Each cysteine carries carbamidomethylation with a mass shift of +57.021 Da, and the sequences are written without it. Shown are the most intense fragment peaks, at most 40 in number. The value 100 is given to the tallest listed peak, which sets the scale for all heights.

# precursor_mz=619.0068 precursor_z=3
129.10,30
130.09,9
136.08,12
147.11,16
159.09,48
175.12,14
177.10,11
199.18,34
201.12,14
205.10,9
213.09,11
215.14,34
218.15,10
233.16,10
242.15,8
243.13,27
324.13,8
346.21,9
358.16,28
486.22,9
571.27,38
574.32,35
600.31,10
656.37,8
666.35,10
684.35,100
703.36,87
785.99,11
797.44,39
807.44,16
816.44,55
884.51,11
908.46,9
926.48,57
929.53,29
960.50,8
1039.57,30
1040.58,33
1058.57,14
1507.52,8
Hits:
  KESPELLELIEDLQAK 0.99
Calculated mass: 1853.9986 Da
Error: -0.0 ppm
Bonds covered: 10 of 15
Protein's organism: Mus musculus
Observed mass: 1853.999 Da
Stretches of unproven order: K1-E5, D12-L13
Peaks accounted for: 147.11 y1 +K | 218.15 y2 +A | 346.21 y3 +Q | 574.32 y5 +DL | 703.36 y6 +E | 816.44 y7 +I | 929.53 y8 +L | 1058.57 y9 +E | 571.27 b5 | 684.35 b6 +L | 797.44 b7 +L | 926.48 b8 +E | 1039.57 b9 +L | 129.10 y1-H2O | 130.09 y1-NH3 | 201.12 y2-NH3 | 666.35 b6-H2O | 908.46 b8-H2O | 215.14 int(EL-CO) | 242.15 int(LQ) | 243.13 int(EL) | 358.16 int(IED) | 1040.58 b9 isotope

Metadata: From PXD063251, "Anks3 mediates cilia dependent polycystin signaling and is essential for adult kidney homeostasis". Sample origin: Mus musculus. Anti-Anks3 immunoprecipitation with Protein G magnetic beads; SDS-PAGE, 75 kDa band excised, in-gel reduction, alkylation and trypsin digestion; nanoACQUITY C18 nanoLC, Orbitrap HCD MS/MS, label-free quantitation, triplicate injections. Conditions of this sample: strain: Pkd1 flox/flox; Pax8rtTA; TetOCre; material: primary kidney cell culture; extract: anti-Anks3 immunoprecipitate, 75 kDa gel band. The peptides result from digestion with trypsin. Run on Q Exactive Plus.